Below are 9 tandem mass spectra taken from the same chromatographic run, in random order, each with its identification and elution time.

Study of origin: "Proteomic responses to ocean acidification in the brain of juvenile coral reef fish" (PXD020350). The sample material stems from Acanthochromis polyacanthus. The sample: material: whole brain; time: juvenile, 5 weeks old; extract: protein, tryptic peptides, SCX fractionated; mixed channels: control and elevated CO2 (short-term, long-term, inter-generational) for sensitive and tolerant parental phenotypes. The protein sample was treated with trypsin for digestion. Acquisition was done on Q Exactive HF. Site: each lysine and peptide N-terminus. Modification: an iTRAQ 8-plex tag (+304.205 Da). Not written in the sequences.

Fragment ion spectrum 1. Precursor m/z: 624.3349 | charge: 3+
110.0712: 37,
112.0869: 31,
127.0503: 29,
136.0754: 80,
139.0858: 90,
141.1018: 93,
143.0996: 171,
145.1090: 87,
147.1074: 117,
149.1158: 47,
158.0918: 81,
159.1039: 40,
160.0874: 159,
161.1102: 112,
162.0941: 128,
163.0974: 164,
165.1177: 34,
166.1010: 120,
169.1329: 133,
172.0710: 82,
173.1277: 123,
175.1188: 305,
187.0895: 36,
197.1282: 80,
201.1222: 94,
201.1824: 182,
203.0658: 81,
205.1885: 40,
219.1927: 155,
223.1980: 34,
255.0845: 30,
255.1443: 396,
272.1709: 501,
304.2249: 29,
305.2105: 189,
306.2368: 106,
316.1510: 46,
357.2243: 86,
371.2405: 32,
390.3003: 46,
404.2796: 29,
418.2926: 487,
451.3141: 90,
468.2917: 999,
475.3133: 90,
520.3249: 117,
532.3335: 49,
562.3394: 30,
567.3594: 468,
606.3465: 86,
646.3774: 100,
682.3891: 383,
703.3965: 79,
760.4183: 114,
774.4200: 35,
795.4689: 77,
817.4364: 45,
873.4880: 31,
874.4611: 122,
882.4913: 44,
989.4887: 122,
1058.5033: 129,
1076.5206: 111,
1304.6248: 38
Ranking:
#1 IGGGGGGGGDSLDVPVPR - 99%
Annotated peaks:
m/z 112.0869: imm(R-17)
m/z 158.0918: y1-17
m/z 169.1329: int VP-28
m/z 172.0710: int GGG
m/z 173.1277: int SL-28
m/z 175.1188: y1
m/z 197.1282: int VP
m/z 201.1222: int SL
m/z 203.0658: int DS
m/z 255.1443: y2-17
m/z 272.1709: y2
m/z 305.2105: cleaved tag
m/z 371.2405: y3
m/z 390.3003: a1
m/z 418.2926: b1
m/z 468.2917: y4
m/z 475.3133: b2
m/z 532.3335: b3
m/z 567.3594: y5
m/z 646.3774: b5
m/z 682.3891: y6
m/z 703.3965: b6
m/z 760.4183: b7
m/z 795.4689: y7
m/z 817.4364: b8
m/z 874.4611: b9
m/z 882.4913: y8
m/z 989.4887: b10
m/z 1058.5033: b11-18
m/z 1076.5206: b11
m/z 1304.6248: b13
RT (min): 25.3

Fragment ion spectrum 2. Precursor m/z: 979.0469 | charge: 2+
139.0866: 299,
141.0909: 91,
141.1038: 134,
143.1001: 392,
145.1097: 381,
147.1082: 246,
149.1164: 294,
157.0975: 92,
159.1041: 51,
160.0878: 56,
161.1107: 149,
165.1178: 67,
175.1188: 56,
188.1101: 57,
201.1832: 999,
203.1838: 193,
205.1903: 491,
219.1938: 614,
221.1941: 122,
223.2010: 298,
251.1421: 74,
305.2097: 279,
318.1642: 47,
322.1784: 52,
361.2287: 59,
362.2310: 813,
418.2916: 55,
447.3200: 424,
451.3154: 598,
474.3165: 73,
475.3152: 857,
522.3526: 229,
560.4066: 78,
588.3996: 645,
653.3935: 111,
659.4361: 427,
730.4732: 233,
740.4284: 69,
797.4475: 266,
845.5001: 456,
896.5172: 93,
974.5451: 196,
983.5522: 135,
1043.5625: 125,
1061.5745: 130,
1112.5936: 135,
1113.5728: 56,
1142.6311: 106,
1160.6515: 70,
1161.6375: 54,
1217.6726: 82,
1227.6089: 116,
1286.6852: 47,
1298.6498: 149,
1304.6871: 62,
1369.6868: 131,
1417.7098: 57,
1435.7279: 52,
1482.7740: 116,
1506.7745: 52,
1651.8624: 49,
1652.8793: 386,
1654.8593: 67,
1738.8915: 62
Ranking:
#1 GILAADESVGSMAK - 99%
Annotated peaks:
m/z 157.0975: int VG
m/z 305.2097: cleaved tag
m/z 362.2310: b1
m/z 447.3200: a2
m/z 451.3154: y1
m/z 475.3152: b2
m/z 522.3526: y2
m/z 560.4066: a3
m/z 588.3996: b3
m/z 653.3935: y3
m/z 659.4361: b4
m/z 730.4732: b5
m/z 740.4284: y4
m/z 797.4475: y5
m/z 845.5001: b6
m/z 896.5172: y6
m/z 974.5451: b7
m/z 983.5522: y7
m/z 1043.5625: b8-18
m/z 1061.5745: b8
m/z 1112.5936: y8
m/z 1142.6311: b9-18
m/z 1160.6515: b9
m/z 1217.6726: b10
m/z 1227.6089: y9
m/z 1286.6852: b11-18
m/z 1298.6498: y10
m/z 1304.6871: b11
m/z 1369.6868: y11
m/z 1417.7098: b12-18
m/z 1435.7279: b12
m/z 1482.7740: y12
m/z 1506.7745: b13
RT (min): 25.8

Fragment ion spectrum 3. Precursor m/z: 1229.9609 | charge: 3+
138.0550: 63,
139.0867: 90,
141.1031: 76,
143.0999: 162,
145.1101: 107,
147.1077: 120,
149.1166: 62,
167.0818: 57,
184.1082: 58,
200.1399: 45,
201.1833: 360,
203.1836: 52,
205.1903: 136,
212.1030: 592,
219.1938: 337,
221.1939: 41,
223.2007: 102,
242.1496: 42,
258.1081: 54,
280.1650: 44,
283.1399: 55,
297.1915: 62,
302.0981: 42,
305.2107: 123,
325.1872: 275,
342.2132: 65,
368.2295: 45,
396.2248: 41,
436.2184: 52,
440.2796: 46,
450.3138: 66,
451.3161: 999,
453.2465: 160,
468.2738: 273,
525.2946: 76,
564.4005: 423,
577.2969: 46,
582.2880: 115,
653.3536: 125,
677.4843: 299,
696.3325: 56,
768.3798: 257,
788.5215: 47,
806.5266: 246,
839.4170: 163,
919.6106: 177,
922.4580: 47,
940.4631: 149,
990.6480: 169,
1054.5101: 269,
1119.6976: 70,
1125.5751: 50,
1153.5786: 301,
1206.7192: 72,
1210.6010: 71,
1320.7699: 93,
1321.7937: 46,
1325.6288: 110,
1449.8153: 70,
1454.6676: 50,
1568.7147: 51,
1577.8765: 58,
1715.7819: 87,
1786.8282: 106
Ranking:
#1 YGQDATNVGDEGGFAPNIQENSEALELIK - 99%
Annotated peaks:
m/z 184.1082: int PN-28
m/z 212.1030: int PN
m/z 242.1496: int IQ
m/z 258.1081: int QE
m/z 283.1399: int APN
m/z 302.0981: int GDE
m/z 305.2107: cleaved tag
m/z 325.1872: int PNI
m/z 396.2248: int APNI
m/z 440.2796: a1
m/z 451.3161: y1
m/z 453.2465: int PNIQ
m/z 468.2738: b1
m/z 525.2946: b2
m/z 564.4005: y2
m/z 582.2880: int PNIQE
m/z 653.3536: b3
m/z 677.4843: y3
m/z 696.3325: int PNIQEN
m/z 768.3798: b4
m/z 788.5215: y4-18
m/z 806.5266: y4
m/z 839.4170: b5
m/z 919.6106: y5
m/z 922.4580: b6-18
m/z 940.4631: b6
m/z 990.6480: y6
m/z 1054.5101: b7
m/z 1119.6976: y7
m/z 1125.5751: a8
m/z 1153.5786: b8
m/z 1206.7192: y8
m/z 1210.6010: b9
m/z 1320.7699: y9
m/z 1325.6288: b10
m/z 1449.8153: y10
m/z 1454.6676: b11
m/z 1568.7147: b13
m/z 1577.8765: y11
m/z 1715.7819: b14
m/z 1786.8282: b15
RT (min): 35.5

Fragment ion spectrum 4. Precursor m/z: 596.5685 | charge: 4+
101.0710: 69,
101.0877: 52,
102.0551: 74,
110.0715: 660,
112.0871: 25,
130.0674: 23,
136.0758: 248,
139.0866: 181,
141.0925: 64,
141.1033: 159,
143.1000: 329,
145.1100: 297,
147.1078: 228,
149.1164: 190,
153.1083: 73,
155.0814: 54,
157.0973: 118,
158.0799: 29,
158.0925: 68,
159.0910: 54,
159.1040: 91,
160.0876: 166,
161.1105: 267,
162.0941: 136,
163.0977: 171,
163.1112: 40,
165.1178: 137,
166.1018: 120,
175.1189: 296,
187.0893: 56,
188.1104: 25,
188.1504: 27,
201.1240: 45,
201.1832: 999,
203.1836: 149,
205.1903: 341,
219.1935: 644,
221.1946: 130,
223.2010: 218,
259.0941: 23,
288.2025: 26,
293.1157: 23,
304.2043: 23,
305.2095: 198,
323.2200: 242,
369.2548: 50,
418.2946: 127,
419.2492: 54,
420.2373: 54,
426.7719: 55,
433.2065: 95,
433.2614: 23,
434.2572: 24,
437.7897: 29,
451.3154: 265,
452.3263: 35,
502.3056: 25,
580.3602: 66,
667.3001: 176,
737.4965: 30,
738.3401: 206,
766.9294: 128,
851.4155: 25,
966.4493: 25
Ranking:
#1 KHEAIETDIAAYEER - 90%
Annotated peaks:
m/z 102.0551: imm(E)
m/z 110.0715: imm(H)
m/z 112.0871: imm(R-17)
m/z 136.0758: imm(Y)
m/z 158.0925: y1-17
m/z 175.1189: y1
m/z 305.2095: cleaved tag
m/z 369.2548: b1^2+
m/z 433.2065: y3
m/z 437.7897: b2^2+
m/z 502.3056: b3^2+
m/z 667.3001: y5
m/z 738.3401: y6
m/z 766.9294: b8^2+
m/z 851.4155: y7
m/z 966.4493: y8
RT (min): 18.9

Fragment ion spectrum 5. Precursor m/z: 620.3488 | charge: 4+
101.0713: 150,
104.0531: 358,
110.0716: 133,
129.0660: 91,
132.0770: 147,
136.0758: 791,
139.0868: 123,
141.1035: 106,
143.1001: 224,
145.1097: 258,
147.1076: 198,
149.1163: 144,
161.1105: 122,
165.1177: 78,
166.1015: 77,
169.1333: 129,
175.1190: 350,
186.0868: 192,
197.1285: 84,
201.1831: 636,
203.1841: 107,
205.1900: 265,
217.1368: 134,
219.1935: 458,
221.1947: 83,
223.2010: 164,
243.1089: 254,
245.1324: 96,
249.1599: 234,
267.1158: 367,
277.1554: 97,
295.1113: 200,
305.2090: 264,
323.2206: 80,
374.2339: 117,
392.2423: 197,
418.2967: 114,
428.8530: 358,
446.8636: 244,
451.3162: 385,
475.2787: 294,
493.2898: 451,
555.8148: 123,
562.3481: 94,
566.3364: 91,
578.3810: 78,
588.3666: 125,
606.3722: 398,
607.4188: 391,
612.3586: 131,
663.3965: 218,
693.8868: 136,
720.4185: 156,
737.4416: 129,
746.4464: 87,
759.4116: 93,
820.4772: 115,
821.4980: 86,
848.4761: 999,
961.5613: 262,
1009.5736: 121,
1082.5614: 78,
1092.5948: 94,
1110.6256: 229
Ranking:
#1 STIGGQIMYLTGMVDKR - 99%
Annotated peaks:
m/z 101.0713: imm(Q)
m/z 104.0531: imm(M)
m/z 136.0758: imm(Y)
m/z 175.1190: y1
m/z 186.0868: int GQ
m/z 217.1368: int IM-28
m/z 243.1089: int GGQ
m/z 245.1324: int IM
m/z 249.1599: int YL-28
m/z 267.1158: int MY-28
m/z 277.1554: int YL
m/z 295.1113: int MY
m/z 392.2423: b1
m/z 475.2787: b2-18
m/z 493.2898: b2
m/z 555.8148: y7^2+
m/z 578.3810: a3
m/z 588.3666: b3-18
m/z 606.3722: b3
m/z 607.4188: y2
m/z 612.3586: y8^2+
m/z 663.3965: b4
m/z 693.8868: y9^2+
m/z 720.4185: b5
m/z 759.4116: y10^2+
m/z 820.4772: a6
m/z 848.4761: b6
m/z 961.5613: b7
m/z 1009.5736: y6
m/z 1092.5948: b8
m/z 1110.6256: y7
RT (min): 33.1

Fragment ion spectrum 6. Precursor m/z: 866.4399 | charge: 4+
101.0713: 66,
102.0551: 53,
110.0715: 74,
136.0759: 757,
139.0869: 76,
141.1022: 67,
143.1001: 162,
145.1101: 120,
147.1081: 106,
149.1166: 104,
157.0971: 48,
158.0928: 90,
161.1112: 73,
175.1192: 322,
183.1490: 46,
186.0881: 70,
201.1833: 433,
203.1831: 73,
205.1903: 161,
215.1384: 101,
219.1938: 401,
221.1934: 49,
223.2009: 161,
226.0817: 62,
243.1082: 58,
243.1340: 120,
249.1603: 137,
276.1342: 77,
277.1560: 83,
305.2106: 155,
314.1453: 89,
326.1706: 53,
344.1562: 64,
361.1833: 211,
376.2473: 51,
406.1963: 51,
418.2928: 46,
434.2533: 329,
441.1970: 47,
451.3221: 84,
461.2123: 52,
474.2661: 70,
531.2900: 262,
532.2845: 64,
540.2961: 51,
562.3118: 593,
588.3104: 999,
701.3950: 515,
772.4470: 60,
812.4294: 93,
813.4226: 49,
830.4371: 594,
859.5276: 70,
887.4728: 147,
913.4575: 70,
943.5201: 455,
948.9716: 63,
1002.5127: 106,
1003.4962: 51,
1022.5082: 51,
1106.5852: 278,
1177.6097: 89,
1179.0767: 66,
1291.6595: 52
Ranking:
#1 EQPLDDEM(+15.99)KDAFQNAYLELGGLGER - 99%
Annotated peaks:
m/z 101.0713: imm(Q)
m/z 102.0551: imm(E)
m/z 136.0759: imm(Y)
m/z 158.0928: y1-17
m/z 175.1192: y1
m/z 186.0881: int NA
m/z 215.1384: int LE-28
m/z 243.1082: int QN
m/z 243.1340: int LE
m/z 249.1603: int YL-28
m/z 276.1342: int FQ
m/z 277.1560: int YL
m/z 305.2106: cleaved tag
m/z 314.1453: int QNA
m/z 326.1706: int PLD
m/z 344.1562: y3-17
m/z 361.1833: y3
m/z 406.1963: int YLE
m/z 434.2533: b1
m/z 441.1970: int PLDD
m/z 461.2123: int AFQN
m/z 474.2661: y4
m/z 531.2900: y5
m/z 562.3118: b2
m/z 588.3104: y6
m/z 701.3950: y7
m/z 772.4470: b4
m/z 812.4294: y8-18
m/z 830.4371: y8
m/z 887.4728: b5
m/z 913.4575: b10^2+
m/z 943.5201: y9
m/z 948.9716: b11^2+
m/z 1002.5127: b6
m/z 1022.5082: b12^2+
m/z 1106.5852: y10
m/z 1177.6097: y11
m/z 1179.0767: b15^2+
m/z 1291.6595: y12
RT (min): 33.9

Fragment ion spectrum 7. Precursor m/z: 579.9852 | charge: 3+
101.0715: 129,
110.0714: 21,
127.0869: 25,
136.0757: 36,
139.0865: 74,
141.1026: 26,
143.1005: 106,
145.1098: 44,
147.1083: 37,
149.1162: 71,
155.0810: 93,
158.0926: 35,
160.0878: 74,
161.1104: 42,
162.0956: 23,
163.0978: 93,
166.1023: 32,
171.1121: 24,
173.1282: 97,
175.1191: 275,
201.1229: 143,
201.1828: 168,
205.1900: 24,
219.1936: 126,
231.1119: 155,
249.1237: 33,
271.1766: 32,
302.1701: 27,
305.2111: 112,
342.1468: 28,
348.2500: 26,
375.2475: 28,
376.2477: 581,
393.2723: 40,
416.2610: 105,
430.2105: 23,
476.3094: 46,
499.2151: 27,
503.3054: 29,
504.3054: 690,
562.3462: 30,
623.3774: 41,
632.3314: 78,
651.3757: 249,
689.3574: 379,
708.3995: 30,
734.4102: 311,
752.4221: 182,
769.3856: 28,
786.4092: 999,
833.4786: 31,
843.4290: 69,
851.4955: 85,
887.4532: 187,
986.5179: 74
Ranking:
#1 AQFTVTPGSEQIR - 99%
Annotated peaks:
m/z 101.0715: imm(Q)
m/z 127.0869: int PG-28
m/z 155.0810: int PG
m/z 158.0926: y1-17
m/z 173.1282: int TV-28
m/z 175.1191: y1
m/z 201.1229: int TV
m/z 231.1119: int FT-18
m/z 249.1237: int FT
m/z 271.1766: y2-17
m/z 302.1701: int TVT
m/z 305.2111: cleaved tag
m/z 348.2500: a1
m/z 376.2477: b1
m/z 416.2610: y3
m/z 476.3094: a2
m/z 499.2151: int PGSEQ
m/z 504.3054: b2
m/z 623.3774: a3
m/z 632.3314: y5
m/z 651.3757: b3
m/z 689.3574: y6
m/z 734.4102: b4-18
m/z 752.4221: b4
m/z 769.3856: y7-17
m/z 786.4092: y7
m/z 833.4786: b5-18
m/z 851.4955: b5
m/z 887.4532: y8
m/z 986.5179: y9
RT (min): 21.7

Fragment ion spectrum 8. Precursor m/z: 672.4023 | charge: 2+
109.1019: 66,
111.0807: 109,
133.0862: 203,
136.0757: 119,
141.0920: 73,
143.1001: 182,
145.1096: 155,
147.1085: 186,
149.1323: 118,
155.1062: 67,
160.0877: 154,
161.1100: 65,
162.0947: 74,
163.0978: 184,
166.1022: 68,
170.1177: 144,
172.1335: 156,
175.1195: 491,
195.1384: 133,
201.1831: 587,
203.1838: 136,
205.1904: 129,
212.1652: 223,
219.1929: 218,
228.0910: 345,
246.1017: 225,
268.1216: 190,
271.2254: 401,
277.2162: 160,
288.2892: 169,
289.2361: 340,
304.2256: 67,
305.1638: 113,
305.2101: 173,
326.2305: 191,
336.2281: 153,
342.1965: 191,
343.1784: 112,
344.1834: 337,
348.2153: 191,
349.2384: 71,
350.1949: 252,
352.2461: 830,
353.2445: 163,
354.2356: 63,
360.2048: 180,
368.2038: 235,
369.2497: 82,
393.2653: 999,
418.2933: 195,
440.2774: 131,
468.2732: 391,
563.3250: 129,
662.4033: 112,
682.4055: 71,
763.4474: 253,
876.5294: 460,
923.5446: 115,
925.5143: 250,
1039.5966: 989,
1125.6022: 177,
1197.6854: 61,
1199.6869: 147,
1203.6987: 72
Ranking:
#1 YLTVAAVFR - 99%
Annotated peaks:
m/z 136.0757: imm(Y)
m/z 175.1195: y1
m/z 305.1638: y2-17
m/z 305.2101: cleaved tag
m/z 440.2774: a1
m/z 468.2732: b1
m/z 563.3250: y5
m/z 662.4033: y6
m/z 682.4055: b3
m/z 763.4474: y7
m/z 876.5294: y8
m/z 923.5446: b6
RT (min): 46.9

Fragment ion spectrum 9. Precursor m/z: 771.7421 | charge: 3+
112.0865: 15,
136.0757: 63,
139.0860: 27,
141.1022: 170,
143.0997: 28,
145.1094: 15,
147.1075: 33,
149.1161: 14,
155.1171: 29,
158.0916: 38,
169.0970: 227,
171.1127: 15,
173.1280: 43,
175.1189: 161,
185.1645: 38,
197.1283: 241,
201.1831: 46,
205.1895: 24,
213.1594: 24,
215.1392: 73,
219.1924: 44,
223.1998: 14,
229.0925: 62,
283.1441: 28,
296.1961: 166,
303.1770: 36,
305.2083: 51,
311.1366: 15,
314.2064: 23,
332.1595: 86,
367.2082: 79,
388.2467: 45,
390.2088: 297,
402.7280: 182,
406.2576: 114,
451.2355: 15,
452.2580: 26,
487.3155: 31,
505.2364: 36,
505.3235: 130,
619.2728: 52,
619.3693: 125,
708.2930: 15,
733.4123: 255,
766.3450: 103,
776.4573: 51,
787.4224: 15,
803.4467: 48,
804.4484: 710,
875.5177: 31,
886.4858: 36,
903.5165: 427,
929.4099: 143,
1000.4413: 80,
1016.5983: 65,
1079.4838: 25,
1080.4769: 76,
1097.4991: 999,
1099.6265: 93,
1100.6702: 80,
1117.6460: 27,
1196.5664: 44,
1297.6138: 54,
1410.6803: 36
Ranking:
#1 TVNNAVITVPAYFNDSQR - 99%
Annotated peaks:
m/z 112.0865: imm(R-17)
m/z 136.0757: imm(Y)
m/z 141.1022: int PA-28
m/z 158.0916: y1-17
m/z 169.0970: int PA
m/z 171.1127: int AV
m/z 175.1189: y1
m/z 185.1645: int VI-28
m/z 197.1283: int VP
m/z 213.1594: int VI
m/z 215.1392: int IT
m/z 229.0925: int NN
m/z 283.1441: int YF-28
m/z 296.1961: int VIT-18
m/z 303.1770: y2
m/z 311.1366: int YF
m/z 314.2064: int VIT
m/z 332.1595: int PAY
m/z 390.2088: y3
m/z 406.2576: b1
m/z 487.3155: b2-18
m/z 505.2364: y4
m/z 505.3235: b2
m/z 619.2728: y5
m/z 619.3693: b3
m/z 708.2930: int PAYFND
m/z 733.4123: b4
m/z 766.3450: y6
m/z 776.4573: a5
m/z 787.4224: b5-17
m/z 804.4484: b5
m/z 875.5177: a6
m/z 886.4858: b6-17
m/z 903.5165: b6
m/z 929.4099: y7
m/z 1000.4413: y8
m/z 1016.5983: b7
m/z 1079.4838: y9-18
m/z 1080.4769: y9-17
m/z 1097.4991: y9
m/z 1099.6265: b8-18
m/z 1117.6460: b8
m/z 1196.5664: y10
m/z 1297.6138: y11
m/z 1410.6803: y12
RT (min): 30.6